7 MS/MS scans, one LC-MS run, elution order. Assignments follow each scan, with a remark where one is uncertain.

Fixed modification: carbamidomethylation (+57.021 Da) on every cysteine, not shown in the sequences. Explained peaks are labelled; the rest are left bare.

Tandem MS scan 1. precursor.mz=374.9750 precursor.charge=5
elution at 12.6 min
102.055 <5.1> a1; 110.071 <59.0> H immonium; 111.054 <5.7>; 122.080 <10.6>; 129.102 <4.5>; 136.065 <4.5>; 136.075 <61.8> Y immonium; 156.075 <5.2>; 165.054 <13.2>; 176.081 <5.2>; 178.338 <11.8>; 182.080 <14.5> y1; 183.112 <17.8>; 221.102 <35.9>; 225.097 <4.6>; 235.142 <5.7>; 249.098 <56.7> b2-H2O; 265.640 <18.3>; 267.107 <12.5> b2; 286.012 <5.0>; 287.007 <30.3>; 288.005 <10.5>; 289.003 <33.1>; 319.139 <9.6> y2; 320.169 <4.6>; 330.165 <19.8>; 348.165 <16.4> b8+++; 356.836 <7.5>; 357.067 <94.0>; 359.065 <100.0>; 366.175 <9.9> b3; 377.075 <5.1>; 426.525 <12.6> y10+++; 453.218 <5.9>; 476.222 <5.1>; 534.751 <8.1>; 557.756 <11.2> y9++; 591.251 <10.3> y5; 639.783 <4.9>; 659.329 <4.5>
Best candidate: EHVEVYERTHGQSHY (very strong)

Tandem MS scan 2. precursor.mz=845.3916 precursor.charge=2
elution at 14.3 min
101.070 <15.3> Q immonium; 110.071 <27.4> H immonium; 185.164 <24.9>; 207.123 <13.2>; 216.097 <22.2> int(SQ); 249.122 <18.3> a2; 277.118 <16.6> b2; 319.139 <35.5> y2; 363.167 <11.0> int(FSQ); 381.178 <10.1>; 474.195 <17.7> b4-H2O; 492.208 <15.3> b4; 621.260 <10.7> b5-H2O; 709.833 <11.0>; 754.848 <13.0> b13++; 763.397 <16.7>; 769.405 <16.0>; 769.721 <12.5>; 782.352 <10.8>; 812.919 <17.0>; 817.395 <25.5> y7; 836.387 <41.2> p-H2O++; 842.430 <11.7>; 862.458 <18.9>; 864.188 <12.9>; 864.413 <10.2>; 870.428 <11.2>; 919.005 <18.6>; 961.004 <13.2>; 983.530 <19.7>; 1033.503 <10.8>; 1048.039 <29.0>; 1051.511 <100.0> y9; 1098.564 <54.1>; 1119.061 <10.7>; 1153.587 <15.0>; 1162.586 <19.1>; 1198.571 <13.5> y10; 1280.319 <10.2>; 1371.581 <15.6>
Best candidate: EFSQFPHGQKGQHY (strong)

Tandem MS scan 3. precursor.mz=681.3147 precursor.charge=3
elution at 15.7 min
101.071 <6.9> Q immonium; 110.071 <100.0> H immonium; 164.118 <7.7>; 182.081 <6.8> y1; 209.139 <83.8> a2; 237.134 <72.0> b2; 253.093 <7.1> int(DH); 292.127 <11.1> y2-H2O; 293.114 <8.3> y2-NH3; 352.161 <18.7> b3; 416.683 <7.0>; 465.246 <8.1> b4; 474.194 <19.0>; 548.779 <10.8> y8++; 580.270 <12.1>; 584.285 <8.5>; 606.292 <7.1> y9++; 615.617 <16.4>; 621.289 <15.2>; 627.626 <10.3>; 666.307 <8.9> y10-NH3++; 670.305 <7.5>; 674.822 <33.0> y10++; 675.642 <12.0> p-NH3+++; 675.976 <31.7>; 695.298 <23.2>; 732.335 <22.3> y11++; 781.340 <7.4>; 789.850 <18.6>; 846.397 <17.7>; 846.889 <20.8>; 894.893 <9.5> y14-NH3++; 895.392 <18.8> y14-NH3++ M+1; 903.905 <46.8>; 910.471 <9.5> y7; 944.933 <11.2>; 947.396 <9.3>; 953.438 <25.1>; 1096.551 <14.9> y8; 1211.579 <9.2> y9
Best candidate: HVDINDHDWTRKSQQY (strong)

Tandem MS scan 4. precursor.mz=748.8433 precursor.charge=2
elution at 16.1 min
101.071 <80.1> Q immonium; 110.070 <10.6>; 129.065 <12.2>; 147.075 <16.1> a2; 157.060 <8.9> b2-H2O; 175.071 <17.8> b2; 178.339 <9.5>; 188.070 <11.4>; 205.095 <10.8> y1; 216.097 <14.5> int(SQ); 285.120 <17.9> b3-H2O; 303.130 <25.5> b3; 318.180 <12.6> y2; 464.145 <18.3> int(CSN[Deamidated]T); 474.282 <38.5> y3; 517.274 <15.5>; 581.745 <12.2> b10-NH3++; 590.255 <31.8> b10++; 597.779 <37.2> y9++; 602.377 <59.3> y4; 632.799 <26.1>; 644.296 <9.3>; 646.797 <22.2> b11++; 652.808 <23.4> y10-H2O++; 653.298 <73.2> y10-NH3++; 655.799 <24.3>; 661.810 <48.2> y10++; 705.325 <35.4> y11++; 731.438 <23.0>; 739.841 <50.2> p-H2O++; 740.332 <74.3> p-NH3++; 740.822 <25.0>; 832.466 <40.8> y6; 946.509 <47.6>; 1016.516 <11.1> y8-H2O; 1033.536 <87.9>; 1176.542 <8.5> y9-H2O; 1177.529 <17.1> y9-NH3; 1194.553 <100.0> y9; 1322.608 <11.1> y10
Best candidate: SSQCSN[Deamidated]TEKRLW (strong)

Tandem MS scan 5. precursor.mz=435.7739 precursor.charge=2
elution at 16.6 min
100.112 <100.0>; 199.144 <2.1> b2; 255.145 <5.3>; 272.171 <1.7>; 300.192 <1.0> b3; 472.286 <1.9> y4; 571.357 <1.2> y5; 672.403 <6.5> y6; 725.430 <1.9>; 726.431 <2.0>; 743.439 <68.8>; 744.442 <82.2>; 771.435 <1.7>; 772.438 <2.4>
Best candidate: VVTVRVPT (moderate)

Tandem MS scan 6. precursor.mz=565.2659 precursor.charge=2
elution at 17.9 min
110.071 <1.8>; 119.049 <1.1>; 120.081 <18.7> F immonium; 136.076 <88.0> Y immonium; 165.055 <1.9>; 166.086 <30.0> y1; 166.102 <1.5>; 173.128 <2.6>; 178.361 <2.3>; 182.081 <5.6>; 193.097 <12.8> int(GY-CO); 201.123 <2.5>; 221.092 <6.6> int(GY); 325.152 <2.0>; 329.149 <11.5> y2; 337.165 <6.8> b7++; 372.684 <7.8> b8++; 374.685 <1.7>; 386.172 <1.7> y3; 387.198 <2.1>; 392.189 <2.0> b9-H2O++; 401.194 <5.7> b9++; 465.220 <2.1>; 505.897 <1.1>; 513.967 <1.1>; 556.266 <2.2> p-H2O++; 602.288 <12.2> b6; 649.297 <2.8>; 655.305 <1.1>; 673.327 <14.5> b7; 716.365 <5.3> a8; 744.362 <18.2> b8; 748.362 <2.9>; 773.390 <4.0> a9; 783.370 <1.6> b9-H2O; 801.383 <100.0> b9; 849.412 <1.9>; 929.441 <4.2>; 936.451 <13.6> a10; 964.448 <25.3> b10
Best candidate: RVSGSDAAGYF (very strong)

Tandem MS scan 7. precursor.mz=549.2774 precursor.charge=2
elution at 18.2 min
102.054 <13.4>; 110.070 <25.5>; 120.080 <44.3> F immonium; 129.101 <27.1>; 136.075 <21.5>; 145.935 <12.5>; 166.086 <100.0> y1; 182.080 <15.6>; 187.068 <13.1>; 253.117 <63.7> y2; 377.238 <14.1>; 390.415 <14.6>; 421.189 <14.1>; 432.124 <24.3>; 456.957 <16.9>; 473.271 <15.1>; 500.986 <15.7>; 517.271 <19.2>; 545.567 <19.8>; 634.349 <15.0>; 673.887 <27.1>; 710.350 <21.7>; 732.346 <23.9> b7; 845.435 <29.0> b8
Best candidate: KDVSQSSISF (strong)

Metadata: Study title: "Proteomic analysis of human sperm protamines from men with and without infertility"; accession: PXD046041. Sample species: Homo sapiens. Hypotonic sperm lysis, reduction/alkylation, HCl acid extraction and TCA precipitation of protamines; SDS-PAGE protamine 1/2 bands digested with trypsin, chymotrypsin or elastase; nanoLC C18 30 min gradient, Orbitrap Fusion Lumos data-dependent MS/MS. Experimental condition: material: sperm; extract: acid-extracted protamines, gel bands of protamine 1 and 2. The digesting enzyme was chymotrypsin. What were the spectra measured on? Orbitrap Fusion Lumos.